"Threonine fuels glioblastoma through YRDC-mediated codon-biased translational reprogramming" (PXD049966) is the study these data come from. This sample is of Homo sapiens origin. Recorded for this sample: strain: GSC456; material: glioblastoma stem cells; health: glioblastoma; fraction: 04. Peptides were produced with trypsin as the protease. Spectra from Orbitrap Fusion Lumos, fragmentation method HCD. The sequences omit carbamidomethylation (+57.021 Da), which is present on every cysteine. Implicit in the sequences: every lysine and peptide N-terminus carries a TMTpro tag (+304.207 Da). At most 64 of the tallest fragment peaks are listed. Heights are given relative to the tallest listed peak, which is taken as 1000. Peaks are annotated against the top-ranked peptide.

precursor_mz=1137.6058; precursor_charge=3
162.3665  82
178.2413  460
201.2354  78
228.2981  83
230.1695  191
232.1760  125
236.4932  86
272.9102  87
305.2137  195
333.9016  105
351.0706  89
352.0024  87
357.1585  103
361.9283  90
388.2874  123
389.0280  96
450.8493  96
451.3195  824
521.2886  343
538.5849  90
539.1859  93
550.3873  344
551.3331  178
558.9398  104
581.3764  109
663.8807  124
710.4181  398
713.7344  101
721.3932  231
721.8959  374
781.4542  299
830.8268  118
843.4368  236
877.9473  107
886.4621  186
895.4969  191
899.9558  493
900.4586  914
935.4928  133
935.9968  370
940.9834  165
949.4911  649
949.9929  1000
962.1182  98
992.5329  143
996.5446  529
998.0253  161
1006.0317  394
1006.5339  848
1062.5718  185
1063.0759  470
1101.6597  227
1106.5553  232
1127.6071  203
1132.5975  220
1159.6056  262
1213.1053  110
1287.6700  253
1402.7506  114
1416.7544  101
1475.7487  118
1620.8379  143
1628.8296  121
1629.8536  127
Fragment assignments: 949.99 -> b11^2 M+1; 900.46 -> b10^2 M+1; 1006.53 -> b12^2 M+1; 451.32 -> y1; 949.49 -> b11^2; 996.54 -> y6; 899.96 -> b10^2; 710.42 -> y3; 1006.03 -> b12^2; 721.90 -> b7^2 M+1; 550.39 -> y2; 521.29 -> b2; 781.45 -> y4; 1159.61 -> y7; 1287.67 -> y8; 721.39 -> b7^2; 305.21 -> tag ion; 895.50 -> y5; 1062.57 -> b13^2; 940.98 -> b11-NH3^2; 663.88 -> b6^2
Best candidate: TDFKPEDENNVLIQYTNACVK
Probability: 99%
Modifications: only the fixed ones
Chemical formula: C132[13C]21H243N31[15N]6O47S
Theoretical neutral mass: 3409.8009 Da
Precursor error: -1.6 ppm
Matched intensity: 58%
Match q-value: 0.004